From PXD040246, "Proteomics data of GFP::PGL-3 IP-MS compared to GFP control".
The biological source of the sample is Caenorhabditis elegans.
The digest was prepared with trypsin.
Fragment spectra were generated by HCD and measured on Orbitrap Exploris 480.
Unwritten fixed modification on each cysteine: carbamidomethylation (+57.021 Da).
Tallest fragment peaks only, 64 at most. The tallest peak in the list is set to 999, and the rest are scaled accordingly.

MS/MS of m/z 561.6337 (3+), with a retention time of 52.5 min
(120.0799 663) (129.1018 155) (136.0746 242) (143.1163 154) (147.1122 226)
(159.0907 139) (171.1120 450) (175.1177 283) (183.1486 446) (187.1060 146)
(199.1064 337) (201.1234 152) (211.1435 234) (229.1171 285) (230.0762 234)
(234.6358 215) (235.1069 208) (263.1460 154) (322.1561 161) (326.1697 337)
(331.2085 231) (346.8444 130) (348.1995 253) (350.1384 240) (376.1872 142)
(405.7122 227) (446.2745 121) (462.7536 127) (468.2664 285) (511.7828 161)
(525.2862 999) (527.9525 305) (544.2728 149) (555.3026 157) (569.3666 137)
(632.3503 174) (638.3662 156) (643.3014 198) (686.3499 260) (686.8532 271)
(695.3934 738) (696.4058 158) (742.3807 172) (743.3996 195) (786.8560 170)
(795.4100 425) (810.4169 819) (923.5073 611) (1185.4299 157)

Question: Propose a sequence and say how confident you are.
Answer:
* TPIDFSVLDGIGHGVR 0.99

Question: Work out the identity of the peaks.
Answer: imm(F) = 120.0799, a2 = 171.1120, y1 = 175.1177, PI-CO internal = 183.1486, SV internal = 187.1060, b2 = 199.1064, ID-CO internal = 201.1234, PI internal = 211.1435, ID internal = 229.1171, y4 2+ = 234.6358, FS internal = 235.1069, y5 2+ = 263.1460, PID internal = 326.1697, y3 = 331.2085, y7 2+ = 348.1995, IDF internal = 376.1872, y8 2+ = 405.7122, y4 = 468.2664, y10 2+ = 511.7828, y5 = 525.2862, y11 2+ = 555.3026, y6 = 638.3662, b6-H2O = 643.3014, y13 2+ = 686.3499, y13 2+ 13C = 686.8532, y7 = 695.3934, y8 = 810.4169, y9 = 923.5073

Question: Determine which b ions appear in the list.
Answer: b2.